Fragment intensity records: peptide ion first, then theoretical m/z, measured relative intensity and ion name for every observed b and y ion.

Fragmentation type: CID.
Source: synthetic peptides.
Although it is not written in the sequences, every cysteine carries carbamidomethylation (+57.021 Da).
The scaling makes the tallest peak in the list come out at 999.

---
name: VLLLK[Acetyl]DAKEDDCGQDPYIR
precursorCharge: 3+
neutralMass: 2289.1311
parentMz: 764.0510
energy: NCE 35
masses: [288.203, 326.244, 396.206, 424.717, 439.328, 451.266, 462.300, 504.732, 526.821, 548.319, 562.245, 584.335, 609.433, 619.759, 641.848, 663.346, 684.280, 721.863, 724.460, 748.328, 750.374, 783.846, 791.405, 795.497, 814.403, 841.360, 848.426, 871.917, 920.443, 923.592, 926.413, 982.955, 1001.975, 1008.457, 1039.497, 1052.635, 1058.517, 1096.039, 1123.484, 1167.662, 1238.511, 1282.689, 1367.553, 1442.720, 1499.741, 1627.800, 1742.827]
heights: [40, 110, 10, 20, 60, 40, 20, 170, 30, 999, 60, 80, 230, 20, 190, 679, 30, 360, 90, 100, 110, 120, 120, 80, 599, 470, 440, 899, 30, 80, 559, 300, 180, 150, 849, 70, 470, 40, 40, 90, 20, 160, 20, 30, 20, 10, 10]
label: ["y2", "b3", "y6++", "y7++", "b4", "y3", "b8++", "y8++", "b9++", "y4", "y9++", "b10++", "b5", "y10++", "b11++", "y5", "y11++", "b12++", "b6", "y12++", "b13++", "y13++", "y6", "b7", "b14++", "y14++", "y7", "b15++", "b16++", "b8", "y15++", "y16++", "b17++", "y8", "y17++", "b9", "b18++", "y18++", "y9", "b10", "y10", "b11", "y11", "b12", "b13", "b14", "b15"]

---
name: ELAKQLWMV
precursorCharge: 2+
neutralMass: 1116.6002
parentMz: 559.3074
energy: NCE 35
masses: [243.134, 249.127, 285.666, 314.171, 342.208, 435.206, 438.244, 442.266, 494.786, 500.768, 548.290, 570.325, 676.349, 683.409, 804.444, 869.488, 875.481, 988.565, 1000.528]
heights: [15, 182, 15, 45, 15, 272, 45, 878, 121, 999, 76, 15, 76, 121, 30, 212, 151, 45, 76]
label: ["b2", "y2", "b5++", "b3", "b6++", "y3", "y7++", "b4", "y8++", "b8++", "y4", "b5", "y5", "b6", "y6", "b7", "y7", "y8", "b8"]

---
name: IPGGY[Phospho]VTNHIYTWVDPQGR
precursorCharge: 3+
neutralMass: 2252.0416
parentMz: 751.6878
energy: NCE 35
masses: [429.217, 457.252, 510.221, 566.763, 568.217, 572.279, 617.814, 648.295, 667.285, 671.347, 686.344, 698.818, 743.365, 791.858, 841.392, 843.423, 857.426, 882.376, 898.906, 958.474, 964.938, 993.449, 1011.461, 1019.435, 1021.960, 1070.486, 1121.537, 1132.519, 1234.621, 1295.582, 1396.630, 1586.771]
heights: [18, 999, 624, 446, 36, 250, 36, 268, 18, 321, 54, 143, 36, 89, 143, 36, 268, 54, 928, 339, 36, 36, 54, 107, 482, 161, 642, 36, 71, 36, 18, 36]
label: ["y7++", "y4", "b9++", "b10++", "b5", "y5", "y10++", "b11++", "b6", "y6", "y11++", "b12++", "y12++", "b13++", "b14++", "y14++", "y7", "b8", "b15++", "y8", "y15++", "y16++", "b17++", "b9", "y17++", "y18++", "y9", "b10", "y10", "b11", "b12", "y13"]

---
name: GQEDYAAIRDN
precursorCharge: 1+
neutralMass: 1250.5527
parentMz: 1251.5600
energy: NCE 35
masses: [593.220, 659.347, 664.257, 735.294, 822.410, 848.378, 937.437, 1004.480, 1066.480, 1119.506, 1194.539]
heights: [20, 30, 20, 50, 999, 60, 180, 180, 40, 819, 10]
label: ["b5", "y6", "b6", "b7", "y7", "b8", "y8", "b9", "y9", "b10", "y10"]

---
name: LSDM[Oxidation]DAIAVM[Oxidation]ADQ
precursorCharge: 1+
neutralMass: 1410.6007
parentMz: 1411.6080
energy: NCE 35
masses: [463.186, 480.176, 578.213, 579.244, 649.250, 650.281, 762.334, 763.365, 833.371, 834.403, 932.439, 949.430, 1079.475, 1096.465, 1150.512, 1211.492, 1265.539, 1298.524]
heights: [20, 60, 50, 70, 140, 370, 280, 170, 310, 160, 999, 40, 420, 60, 360, 80, 789, 10]
label: ["b4", "y4", "b5", "y5", "b6", "y6", "b7", "y7", "b8", "y8", "b9", "y9", "b10", "y10", "b11", "y11", "b12", "y12"]